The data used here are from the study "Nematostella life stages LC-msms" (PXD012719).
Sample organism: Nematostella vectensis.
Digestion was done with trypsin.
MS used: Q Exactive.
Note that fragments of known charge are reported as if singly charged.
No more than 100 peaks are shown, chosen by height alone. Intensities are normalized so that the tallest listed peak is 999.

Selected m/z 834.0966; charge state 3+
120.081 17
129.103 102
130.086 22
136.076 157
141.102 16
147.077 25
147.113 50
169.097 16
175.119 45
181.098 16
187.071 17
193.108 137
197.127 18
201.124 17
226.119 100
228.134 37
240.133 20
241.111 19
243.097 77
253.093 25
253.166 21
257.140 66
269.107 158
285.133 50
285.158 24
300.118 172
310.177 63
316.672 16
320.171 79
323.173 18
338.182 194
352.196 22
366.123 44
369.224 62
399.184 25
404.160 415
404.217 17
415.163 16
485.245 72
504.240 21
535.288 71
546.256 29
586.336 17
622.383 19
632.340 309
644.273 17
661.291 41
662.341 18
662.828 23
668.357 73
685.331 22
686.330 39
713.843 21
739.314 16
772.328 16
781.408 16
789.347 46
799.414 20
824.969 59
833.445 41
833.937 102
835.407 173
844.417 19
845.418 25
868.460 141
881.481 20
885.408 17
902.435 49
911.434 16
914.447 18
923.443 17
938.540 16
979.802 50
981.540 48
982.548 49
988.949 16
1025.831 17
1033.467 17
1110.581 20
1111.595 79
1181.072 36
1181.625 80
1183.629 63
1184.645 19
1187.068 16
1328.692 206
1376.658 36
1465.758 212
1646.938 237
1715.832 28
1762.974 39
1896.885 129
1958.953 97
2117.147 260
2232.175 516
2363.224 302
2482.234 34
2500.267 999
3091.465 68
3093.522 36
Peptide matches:
1. HMDGGQIDGQEIAVQSVLPPRPR [probable, 85%]
Molecular formula: C106H174N34O34S
Share of listed intensity explained: 34%
Protein: RRM domain-containing protein (NEMVEDRAFT_v1g93902, A7RUM9)
Position in protein: 61-83
Taxon: Nematostella vectensis
Measured neutral mass: 2499.268 Da
Labelled peaks: 175.119 = y(1) | 622.383 = y(5) | 1646.938 = y(15) | 881.481 = y(16)++ | 2117.147 = y(20) | 2232.175 = y(21) | 2363.224 = y(22) | 269.107 = b(2) | 739.314 = b(7) | 366.123 = b(3)-H2O | 241.111 = a(2) | 2500.267 = p